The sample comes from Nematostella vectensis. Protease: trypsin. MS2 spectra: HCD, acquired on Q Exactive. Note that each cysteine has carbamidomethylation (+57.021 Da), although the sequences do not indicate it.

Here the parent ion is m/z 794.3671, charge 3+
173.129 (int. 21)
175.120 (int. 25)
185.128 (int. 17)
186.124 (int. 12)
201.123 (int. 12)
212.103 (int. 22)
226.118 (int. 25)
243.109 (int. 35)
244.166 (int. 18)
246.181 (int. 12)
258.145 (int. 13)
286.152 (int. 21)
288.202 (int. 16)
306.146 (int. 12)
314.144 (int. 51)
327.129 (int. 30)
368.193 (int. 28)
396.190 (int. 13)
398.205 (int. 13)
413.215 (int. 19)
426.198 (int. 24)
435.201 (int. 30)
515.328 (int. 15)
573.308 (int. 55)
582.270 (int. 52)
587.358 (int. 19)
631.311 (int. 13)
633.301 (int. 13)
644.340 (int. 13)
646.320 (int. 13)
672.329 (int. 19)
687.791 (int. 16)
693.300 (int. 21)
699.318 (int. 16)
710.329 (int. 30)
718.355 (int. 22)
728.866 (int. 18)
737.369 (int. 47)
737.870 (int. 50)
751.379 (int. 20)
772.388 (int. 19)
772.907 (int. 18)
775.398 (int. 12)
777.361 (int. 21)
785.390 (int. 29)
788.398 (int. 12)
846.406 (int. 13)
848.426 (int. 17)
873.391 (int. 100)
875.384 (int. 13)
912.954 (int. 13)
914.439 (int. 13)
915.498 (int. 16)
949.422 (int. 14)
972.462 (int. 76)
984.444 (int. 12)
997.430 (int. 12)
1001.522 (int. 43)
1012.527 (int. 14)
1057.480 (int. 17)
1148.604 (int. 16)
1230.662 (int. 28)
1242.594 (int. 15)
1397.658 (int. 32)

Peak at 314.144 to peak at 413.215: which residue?
The step is 99.071; valine (V) has residue mass 99.068 and matches it.

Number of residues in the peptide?
21 residues long.

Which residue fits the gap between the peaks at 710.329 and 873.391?
The separation is 163.062, consistent with tyrosine (Y) at residue mass 163.063.

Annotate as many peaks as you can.
mz,ion
435.201,y3
582.270,y4
710.329,y5
873.391,y6
972.462,y7
1397.658,y11
243.109,b3
314.144,b4
413.215,b5
633.301,b7
984.444,b10
258.145,y2-NH3
693.300,y5-NH3
396.190,b5-NH3
286.152,a4
327.129,int PDN
426.198,int PDNV

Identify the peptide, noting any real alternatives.
GANAVGYTSYPDNVVYQFCQK
Estimated probability: 0.99

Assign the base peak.
At m/z 873.391: y6, corresponding to the last 6 residues (YQFCQK), charge 1+.

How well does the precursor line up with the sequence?
With a calculated m/z of 794.3671, the error comes to 0.0 ppm.

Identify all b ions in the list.
b3, b4, b5, b7 and b10.

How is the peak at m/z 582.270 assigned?
The peak at m/z 582.270 belongs to y4, i.e. the last 4 residues (FCQK), charge 1+.